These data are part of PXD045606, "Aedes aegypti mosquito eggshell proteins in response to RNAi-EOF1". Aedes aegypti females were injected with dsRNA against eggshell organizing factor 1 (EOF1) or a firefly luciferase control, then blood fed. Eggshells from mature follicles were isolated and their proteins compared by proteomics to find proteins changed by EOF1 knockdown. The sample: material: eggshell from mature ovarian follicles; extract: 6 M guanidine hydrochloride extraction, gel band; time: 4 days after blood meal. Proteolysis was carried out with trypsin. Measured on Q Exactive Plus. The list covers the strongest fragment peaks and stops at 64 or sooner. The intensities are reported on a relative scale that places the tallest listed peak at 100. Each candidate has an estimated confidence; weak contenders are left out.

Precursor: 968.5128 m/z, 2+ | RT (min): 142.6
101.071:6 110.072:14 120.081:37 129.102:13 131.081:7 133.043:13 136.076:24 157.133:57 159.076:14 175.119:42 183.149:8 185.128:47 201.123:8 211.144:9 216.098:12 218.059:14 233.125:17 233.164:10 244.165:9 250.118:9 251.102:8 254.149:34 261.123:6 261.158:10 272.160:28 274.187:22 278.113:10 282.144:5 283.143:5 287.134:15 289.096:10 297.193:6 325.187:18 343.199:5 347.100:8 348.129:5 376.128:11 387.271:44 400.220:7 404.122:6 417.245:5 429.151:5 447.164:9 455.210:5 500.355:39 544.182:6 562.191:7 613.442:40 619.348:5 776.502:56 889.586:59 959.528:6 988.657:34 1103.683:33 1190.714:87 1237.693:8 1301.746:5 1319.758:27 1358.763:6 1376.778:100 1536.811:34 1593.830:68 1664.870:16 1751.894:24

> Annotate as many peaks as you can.
y1: 175.12
y2: 274.19
y3: 387.27
y4: 500.36
y5: 613.44
y6: 776.50
y7: 889.59
y8: 988.66
y9: 1103.68
y10: 1190.71
y11: 1319.76
y12: 1376.78
y13: 1536.81
y14: 1593.83
y15: 1664.87
y16: 1751.89
b2: 185.13
b3: 272.16
b4: 343.20
b5: 400.22
y11-H2O: 1301.75
y12-H2O: 1358.76
b3-H2O: 254.15
b4-H2O: 325.19
a2: 157.13
a3: 244.17
internal SA-CO: 131.08
internal SA: 159.08
internal IS: 201.12
internal SAG: 216.10
internal GC[+57.0215]: 218.06
internal AGC[+57.0215]: 289.10
internal C[+57.0215]GE: 347.10
internal SAGC[+57.0215]: 376.13
internal GC[+57.0215]GE: 404.12
immonium C(cam): 133.04
immonium Y: 136.08

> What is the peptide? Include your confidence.
#1 AISAGC[+57.0215]GESDVLYLLLVR, probability 99%